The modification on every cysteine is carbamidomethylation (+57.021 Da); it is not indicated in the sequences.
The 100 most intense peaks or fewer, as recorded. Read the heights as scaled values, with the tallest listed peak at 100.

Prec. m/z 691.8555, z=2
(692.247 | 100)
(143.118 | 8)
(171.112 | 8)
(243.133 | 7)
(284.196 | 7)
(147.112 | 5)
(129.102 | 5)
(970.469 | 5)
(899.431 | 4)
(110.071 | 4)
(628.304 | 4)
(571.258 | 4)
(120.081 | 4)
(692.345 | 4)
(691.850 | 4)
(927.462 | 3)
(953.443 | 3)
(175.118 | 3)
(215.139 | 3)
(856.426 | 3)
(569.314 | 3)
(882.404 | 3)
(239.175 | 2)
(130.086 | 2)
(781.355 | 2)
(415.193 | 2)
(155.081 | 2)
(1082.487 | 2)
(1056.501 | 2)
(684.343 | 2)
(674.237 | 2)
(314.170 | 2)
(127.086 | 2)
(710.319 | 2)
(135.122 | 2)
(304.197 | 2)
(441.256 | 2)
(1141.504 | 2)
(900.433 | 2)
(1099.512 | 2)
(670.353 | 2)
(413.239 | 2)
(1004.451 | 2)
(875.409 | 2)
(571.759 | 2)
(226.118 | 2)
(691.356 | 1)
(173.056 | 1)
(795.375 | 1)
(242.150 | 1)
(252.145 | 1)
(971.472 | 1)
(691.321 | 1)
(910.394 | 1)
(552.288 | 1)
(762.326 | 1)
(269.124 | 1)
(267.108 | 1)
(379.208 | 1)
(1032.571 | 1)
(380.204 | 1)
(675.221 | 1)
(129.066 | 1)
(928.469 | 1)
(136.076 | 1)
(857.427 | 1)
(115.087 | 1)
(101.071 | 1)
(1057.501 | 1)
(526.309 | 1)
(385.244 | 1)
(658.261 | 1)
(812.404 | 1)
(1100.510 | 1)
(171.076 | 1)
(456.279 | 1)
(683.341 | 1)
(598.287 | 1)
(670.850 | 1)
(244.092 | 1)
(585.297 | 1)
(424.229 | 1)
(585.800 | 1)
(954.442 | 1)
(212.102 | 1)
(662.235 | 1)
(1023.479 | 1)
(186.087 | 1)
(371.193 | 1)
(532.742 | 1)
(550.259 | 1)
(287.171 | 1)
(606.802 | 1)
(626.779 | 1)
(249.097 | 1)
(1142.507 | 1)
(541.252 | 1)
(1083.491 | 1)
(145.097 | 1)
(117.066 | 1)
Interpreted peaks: 147.112: y1; 304.197: y2; 441.256: y3; 569.314: y5; 684.343: y6; 812.404: y7; 899.431: y8; 970.469: y9; 1099.512: y10; 550.259: y10++; 606.802: y11++; 171.112: b2; 284.196: b3; 413.239: b4; 129.102: y1-H2O; 130.086: y1-NH3; 287.171: y2-NH3; 424.229: y3-NH3; 552.288: y5-NH3; 795.375: y7-NH3; 882.404: y8-NH3; 953.443: y9-NH3; 1082.487: y10-NH3; 541.252: y10-H2O++; 598.287: y11-NH3++; 143.118: a2; 385.244: a4; 683.341: prec-NH3++; 691.850: prec++; 244.092: DGA internal; 314.170: LEA internal; 101.071: imm. Q; 110.071: imm. H; 900.433: y8 isotope; 954.442: y9-NH3 isotope; 971.472: y9 isotope; 1083.491: y10-NH3 isotope; 1100.510: y10 isotope
Best candidate: GLLEASQDGAHR(+0.98)K (90%)
Modified residues: citrullination on R12; Precursor error: +1.1 ppm; Share of listed intensity explained: 32%; Bonds covered: 10 of 12; Protein's organism: Mus musculus; Observed mass: 1381.696 Da; Stretches of unproven order: G1-L2, G9-A10

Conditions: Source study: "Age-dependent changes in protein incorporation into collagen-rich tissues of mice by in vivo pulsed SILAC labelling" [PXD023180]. The sample was taken from Mus musculus. Experimental condition: treatment: pulsed SILAC heavy lysine diet. Proteins were proteolysed with trypsin. The data were collected using HCD fragmentation.